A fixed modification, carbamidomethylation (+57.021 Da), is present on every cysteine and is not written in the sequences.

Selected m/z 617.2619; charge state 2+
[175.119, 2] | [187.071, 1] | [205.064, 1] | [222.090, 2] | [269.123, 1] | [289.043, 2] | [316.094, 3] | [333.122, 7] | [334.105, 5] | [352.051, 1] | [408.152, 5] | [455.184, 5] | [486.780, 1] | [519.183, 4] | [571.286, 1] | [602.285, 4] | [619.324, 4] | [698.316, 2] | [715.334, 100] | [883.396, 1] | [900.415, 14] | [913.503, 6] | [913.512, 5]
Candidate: GEM(+15.99)GQP(+15.99)GPSGER (tentative)
Observed mass: 1232.509 Da
Labelled peaks: y1 = 175.12, b2 = 187.07, int M(+15.99)G = 205.06, b3-H2O = 316.09, int M(+15.99)GQ = 333.12, b3 = 334.11, b5-CH4SO = 455.18, b5 = 519.18, y6 = 602.29, y7 = 715.33, y9-NH3 = 883.40, y9 = 900.42

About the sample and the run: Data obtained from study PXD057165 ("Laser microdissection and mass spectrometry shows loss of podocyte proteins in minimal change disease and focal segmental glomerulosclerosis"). The analysed material came from Homo sapiens. Experimental condition: material: kidney glomeruli (laser-microdissected, FFPE biopsy); clinical group: primary focal segmental glomerulosclerosis. Peptides were produced with trypsin as the protease. Measured on Q Exactive.